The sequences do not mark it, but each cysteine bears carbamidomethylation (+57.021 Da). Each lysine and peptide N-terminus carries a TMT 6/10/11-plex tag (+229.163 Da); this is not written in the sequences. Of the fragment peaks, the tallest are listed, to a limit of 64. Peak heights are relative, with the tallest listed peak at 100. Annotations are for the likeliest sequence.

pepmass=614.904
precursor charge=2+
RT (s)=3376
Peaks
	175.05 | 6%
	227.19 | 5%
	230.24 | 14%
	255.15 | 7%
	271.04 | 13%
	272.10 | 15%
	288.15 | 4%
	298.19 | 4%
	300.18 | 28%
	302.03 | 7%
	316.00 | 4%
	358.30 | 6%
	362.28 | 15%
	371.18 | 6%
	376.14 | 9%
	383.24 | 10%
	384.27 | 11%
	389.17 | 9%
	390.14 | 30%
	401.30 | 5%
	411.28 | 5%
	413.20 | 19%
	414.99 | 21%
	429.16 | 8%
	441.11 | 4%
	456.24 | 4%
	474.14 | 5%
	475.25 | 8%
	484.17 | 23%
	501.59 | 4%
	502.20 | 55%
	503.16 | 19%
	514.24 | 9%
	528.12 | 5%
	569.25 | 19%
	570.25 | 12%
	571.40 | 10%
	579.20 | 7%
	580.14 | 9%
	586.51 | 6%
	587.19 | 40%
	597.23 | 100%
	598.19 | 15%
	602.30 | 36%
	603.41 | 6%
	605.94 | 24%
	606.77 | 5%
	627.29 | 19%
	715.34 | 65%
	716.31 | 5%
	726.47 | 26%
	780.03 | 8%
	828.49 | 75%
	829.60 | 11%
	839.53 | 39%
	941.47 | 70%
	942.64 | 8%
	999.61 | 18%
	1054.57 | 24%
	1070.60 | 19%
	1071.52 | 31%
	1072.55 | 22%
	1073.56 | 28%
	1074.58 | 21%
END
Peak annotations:
175.05  y1
288.15  y2
401.30  y3
514.24  y4
627.29  y5
726.47  y6
839.53  y7
390.14  b1
503.16  b2
602.30  b3
715.34  b4
828.49  b5
941.47  b6
1054.57  b7
271.04  y2-NH3
383.24  y3-H2O
384.27  y3-NH3
475.25  a2
605.94  precursor-H2O 2+
603.41  b3 M+1
716.31  b4 M+1
829.60  b5 M+1
942.64  b6 M+1
Peptide: CLVLLLIR
ID confidence: 99%
Calculated monoisotopic mass: 1227.7940 Da | Intensity explained: 45% | Protein match: Gem-associated protein 5 (GEMIN5, Q8TEQ6) | Taxon: Homo sapiens | Termini: one end was not made by the enzyme

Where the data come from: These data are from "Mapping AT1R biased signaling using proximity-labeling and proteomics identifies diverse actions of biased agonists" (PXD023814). Origin (species): Homo sapiens. Digestion: trypsin. MS2 fragmentation method: CID. Expect fragment mass errors of up to 0.5 m/z.